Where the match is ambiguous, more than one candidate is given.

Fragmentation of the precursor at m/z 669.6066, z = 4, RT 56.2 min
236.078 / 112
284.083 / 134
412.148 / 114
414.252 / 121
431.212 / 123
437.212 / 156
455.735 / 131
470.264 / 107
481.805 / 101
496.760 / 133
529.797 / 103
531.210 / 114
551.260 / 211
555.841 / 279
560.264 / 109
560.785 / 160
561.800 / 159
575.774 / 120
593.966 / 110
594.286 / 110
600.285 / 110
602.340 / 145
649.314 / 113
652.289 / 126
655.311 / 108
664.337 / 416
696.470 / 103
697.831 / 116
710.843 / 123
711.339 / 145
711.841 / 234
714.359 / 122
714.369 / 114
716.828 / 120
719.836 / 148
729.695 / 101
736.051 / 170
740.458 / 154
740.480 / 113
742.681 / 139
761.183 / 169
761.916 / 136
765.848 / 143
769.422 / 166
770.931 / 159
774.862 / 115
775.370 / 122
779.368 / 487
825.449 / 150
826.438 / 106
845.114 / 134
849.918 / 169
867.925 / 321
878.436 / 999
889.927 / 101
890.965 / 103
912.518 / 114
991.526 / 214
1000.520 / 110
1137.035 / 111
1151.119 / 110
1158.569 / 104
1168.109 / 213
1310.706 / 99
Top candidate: LGEHNIDVLEGNEQFINAAKIITH
How sure: 85%
Mods: none
Chemical formula: C118H187N33O38
Theoretical neutral mass: 2674.3715 Da
Precursor mass error: +9.6 ppm
Bond coverage: 9 of 23
Taxon: Sus scrofa
Residues whose order the peaks leave open: L1-H4, G11-E13, F15-H24
Fragment annotation: 437.212 [b4], 551.260 [b5], 664.337 [b6], 779.368 [b7], 878.436 [b8], 991.526 [b9], 560.785 [b10²⁺], 710.843 [b13²⁺], 774.862 [b14²⁺], 769.422 [y14-H2O²⁺], 890.965 [y16-NH3²⁺], 431.212 [b8-NH3²⁺], 765.848 [b14-H2O²⁺], 711.339 [b13²⁺ isotope], 711.841 [b13²⁺ 2nd isotope], 775.370 [b14²⁺ isotope]

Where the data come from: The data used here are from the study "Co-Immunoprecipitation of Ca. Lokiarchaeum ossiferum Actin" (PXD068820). Species sampled: Candidatus Lokiarchaeum ossiferum. Sample details: material: formaldehyde-crosslinked cell lysate; treatment: anti-Lokiactin antibody pull-down; extract: immunoprecipitation, on-bead digest. The digestion used trypsin. Analysis was carried out on timsTOF HT.